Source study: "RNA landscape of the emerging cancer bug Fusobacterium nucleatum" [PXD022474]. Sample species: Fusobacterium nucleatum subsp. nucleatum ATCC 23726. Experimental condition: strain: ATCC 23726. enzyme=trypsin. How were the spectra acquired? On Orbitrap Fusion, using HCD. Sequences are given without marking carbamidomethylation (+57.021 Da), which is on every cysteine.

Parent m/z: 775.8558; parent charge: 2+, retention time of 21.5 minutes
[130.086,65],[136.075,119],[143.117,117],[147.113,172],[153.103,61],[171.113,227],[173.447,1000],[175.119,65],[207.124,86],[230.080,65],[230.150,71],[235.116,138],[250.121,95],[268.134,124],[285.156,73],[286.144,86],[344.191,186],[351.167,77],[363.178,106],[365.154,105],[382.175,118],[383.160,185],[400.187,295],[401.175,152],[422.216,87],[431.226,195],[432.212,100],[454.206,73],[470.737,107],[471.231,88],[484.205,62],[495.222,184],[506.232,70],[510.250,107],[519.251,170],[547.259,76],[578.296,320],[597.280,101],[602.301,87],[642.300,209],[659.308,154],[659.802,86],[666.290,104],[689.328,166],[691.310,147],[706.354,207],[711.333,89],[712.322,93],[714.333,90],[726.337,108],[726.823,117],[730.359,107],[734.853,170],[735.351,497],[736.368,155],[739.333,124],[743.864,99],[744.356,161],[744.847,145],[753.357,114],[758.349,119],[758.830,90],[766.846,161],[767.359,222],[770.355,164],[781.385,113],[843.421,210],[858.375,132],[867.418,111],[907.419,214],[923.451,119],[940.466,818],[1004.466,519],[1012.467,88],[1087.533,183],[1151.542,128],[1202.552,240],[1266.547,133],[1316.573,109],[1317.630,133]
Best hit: (ac)-KNDFPHQFSGGM(ox)K
ID confidence: 0.90
Mods: acetylation on the N-terminus and oxidation on M12 | Formula: C68H99N19O21S | Monoisotopic mass: 1549.6984 Da | Explained intensity: 46% | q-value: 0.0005 | Organism: Fusobacterium nucleatum | Observed mass: 1549.697 Da
Ion assignments: y(1)-NH3 = 130.086; a(1) = 143.117; y(1) = 147.113; b(1) = 171.113; y(2)-CH4SO = 230.150; b(2)-NH3 = 268.134; b(2) = 285.156; y(4)-CH4SO = 344.191; y(3) = 351.167; internal PHQ = 363.178; b(3)-H2O = 382.175; b(3)-NH3 = 383.160; b(3) = 400.187; y(5)-CH4SO = 431.226; y(8) 2+ = 454.206; y(5) = 495.222; internal FPHQ = 510.250; b(4) = 547.259; y(6)-CH4SO = 578.296; internal PHQFS = 597.280; y(6) = 642.300; y(7)-CH4SO = 706.354; parent-CH4SO 2+ = 743.864; parent-H2O 2+ = 766.846; parent-NH3 2+ = 767.359; y(7) = 770.355; y(8) = 907.419; y(9)-CH4SO = 940.466; y(9) = 1004.466; y(10)-CH4SO = 1087.533; y(10) = 1151.542; y(11) = 1266.547